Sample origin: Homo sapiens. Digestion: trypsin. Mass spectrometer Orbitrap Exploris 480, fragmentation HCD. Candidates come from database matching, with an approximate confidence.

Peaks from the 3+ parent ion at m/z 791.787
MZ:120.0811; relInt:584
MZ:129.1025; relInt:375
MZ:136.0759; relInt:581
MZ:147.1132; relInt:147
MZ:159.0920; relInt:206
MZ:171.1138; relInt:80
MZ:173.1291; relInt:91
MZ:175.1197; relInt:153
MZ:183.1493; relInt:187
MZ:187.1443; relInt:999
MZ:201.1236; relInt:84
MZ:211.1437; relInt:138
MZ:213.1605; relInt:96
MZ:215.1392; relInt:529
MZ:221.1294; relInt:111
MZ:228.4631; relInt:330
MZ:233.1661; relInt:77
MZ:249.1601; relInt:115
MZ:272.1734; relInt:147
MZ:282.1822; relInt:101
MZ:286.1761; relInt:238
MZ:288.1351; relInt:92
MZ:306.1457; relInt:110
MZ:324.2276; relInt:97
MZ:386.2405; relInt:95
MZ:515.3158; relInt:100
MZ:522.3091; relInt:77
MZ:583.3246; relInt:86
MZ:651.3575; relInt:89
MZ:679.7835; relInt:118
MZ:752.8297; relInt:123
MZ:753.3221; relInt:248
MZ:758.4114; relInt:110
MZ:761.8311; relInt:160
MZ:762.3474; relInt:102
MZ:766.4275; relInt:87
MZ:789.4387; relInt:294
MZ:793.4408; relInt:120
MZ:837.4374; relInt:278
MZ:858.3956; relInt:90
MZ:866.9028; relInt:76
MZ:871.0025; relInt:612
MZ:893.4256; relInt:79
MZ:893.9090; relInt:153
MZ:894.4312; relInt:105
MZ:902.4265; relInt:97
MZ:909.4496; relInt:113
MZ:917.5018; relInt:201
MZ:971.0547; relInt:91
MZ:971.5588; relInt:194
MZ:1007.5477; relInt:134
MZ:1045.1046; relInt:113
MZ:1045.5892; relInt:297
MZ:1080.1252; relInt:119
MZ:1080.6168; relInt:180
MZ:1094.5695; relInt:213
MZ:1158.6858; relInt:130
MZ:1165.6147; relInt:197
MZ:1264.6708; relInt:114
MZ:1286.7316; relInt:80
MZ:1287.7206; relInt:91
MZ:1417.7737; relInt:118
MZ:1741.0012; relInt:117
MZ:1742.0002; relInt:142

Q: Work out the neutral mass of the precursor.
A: It is 2372.339 Da, since (m/z − 1.00728) × 3 gives that value.

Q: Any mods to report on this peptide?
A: None.

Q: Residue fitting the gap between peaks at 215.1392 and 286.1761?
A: The difference is 71.0369, which corresponds to alanine (A), residue mass 71.0371.

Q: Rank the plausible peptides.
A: TLAFSIPILMQLKQPANKGFR - 99%

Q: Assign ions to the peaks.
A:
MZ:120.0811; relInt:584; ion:immonium F
MZ:129.1025; relInt:375; ion:none
MZ:136.0759; relInt:581; ion:none
MZ:147.1132; relInt:147; ion:none
MZ:159.0920; relInt:206; ion:none
MZ:171.1138; relInt:80; ion:none
MZ:173.1291; relInt:91; ion:none
MZ:175.1197; relInt:153; ion:y1
MZ:183.1493; relInt:187; ion:none
MZ:187.1443; relInt:999; ion:a2
MZ:201.1236; relInt:84; ion:none
MZ:211.1437; relInt:138; ion:none
MZ:213.1605; relInt:96; ion:none
MZ:215.1392; relInt:529; ion:b2
MZ:221.1294; relInt:111; ion:none
MZ:228.4631; relInt:330; ion:none
MZ:233.1661; relInt:77; ion:none
MZ:249.1601; relInt:115; ion:none
MZ:272.1734; relInt:147; ion:none
MZ:282.1822; relInt:101; ion:none
MZ:286.1761; relInt:238; ion:b3
MZ:288.1351; relInt:92; ion:int AFS-18
MZ:306.1457; relInt:110; ion:int AFS
MZ:324.2276; relInt:97; ion:int IPI
MZ:386.2405; relInt:95; ion:none
MZ:515.3158; relInt:100; ion:none
MZ:522.3091; relInt:77; ion:none
MZ:583.3246; relInt:86; ion:int PILMQ
MZ:651.3575; relInt:89; ion:none
MZ:679.7835; relInt:118; ion:none
MZ:752.8297; relInt:123; ion:none
MZ:753.3221; relInt:248; ion:none
MZ:758.4114; relInt:110; ion:none
MZ:761.8311; relInt:160; ion:none
MZ:762.3474; relInt:102; ion:none
MZ:766.4275; relInt:87; ion:none
MZ:789.4387; relInt:294; ion:y7
MZ:793.4408; relInt:120; ion:none
MZ:837.4374; relInt:278; ion:none
MZ:858.3956; relInt:90; ion:none
MZ:866.9028; relInt:76; ion:none
MZ:871.0025; relInt:612; ion:y15^2
MZ:893.4256; relInt:79; ion:none
MZ:893.9090; relInt:153; ion:none
MZ:894.4312; relInt:105; ion:none
MZ:902.4265; relInt:97; ion:none
MZ:909.4496; relInt:113; ion:none
MZ:917.5018; relInt:201; ion:y8
MZ:971.0547; relInt:91; ion:y17^2
MZ:971.5588; relInt:194; ion:y17^2 13C
MZ:1007.5477; relInt:134; ion:none
MZ:1045.1046; relInt:113; ion:none
MZ:1045.5892; relInt:297; ion:y9
MZ:1080.1252; relInt:119; ion:y19^2
MZ:1080.6168; relInt:180; ion:none
MZ:1094.5695; relInt:213; ion:none
MZ:1158.6858; relInt:130; ion:y10
MZ:1165.6147; relInt:197; ion:none
MZ:1264.6708; relInt:114; ion:none
MZ:1286.7316; relInt:80; ion:y11
MZ:1287.7206; relInt:91; ion:none
MZ:1417.7737; relInt:118; ion:y12
MZ:1741.0012; relInt:117; ion:y15
MZ:1742.0002; relInt:142; ion:y15 13C

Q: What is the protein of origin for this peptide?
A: Probable ATP-dependent RNA helicase DDX52 (DDX52, Q9Y2R4), residues 216 to 236.

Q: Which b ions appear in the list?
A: b2 and b3.

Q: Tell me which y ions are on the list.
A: y1, y7, y8, y9, y10, y11, y12, y15, y17 and y19.

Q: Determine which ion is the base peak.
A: At m/z 187.1443 the ion is a2, which denotes the first 2 residues (TL), charge 1+, minus CO.